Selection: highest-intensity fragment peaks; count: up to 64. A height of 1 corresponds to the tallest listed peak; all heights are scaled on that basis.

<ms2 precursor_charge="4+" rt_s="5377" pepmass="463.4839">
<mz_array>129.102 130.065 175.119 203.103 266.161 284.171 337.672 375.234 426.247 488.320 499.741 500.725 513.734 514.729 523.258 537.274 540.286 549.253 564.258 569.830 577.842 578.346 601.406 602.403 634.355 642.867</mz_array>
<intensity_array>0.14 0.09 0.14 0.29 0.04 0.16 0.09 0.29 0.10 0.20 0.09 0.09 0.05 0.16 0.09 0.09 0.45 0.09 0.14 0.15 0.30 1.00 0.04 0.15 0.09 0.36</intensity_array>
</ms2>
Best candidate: TPEDQRDWVAINAAHK
Reliability: good, 90%
Modified residues: none
Formula: C80H123N25O26
Precursor error: -0.3 ppm
Intensity explained: 27%
Backbone bonds with an ion: 5 of 15
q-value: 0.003
Protein: Glutathione S-transferase reducing arsenate to arsenite (gstB, Q88LN5)
Taxon: Pseudomonas putida
Observed mass: 1849.906 Da
What each peak is: 284.171 y(2) +HK | 426.247 y(4) +AA | 540.286 y(5) +N | 514.729 b(8)(2+) | 564.258 b(9)(2+) +V | 129.102 y(1)-18 | 266.161 y(2)-18 | 523.258 y(5)-17

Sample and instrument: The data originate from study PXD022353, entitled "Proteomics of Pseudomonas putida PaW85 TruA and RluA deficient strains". Biological source: Pseudomonas putida KT2440. Conditions of this sample: strain: PaW85 (KT2440 isogenic); material: whole cells; genotype: wild type; medium: M9 glucose + casamino acids; time: mid-log phase. Protease: trypsin. The peptides were measured on LTQ Orbitrap XL.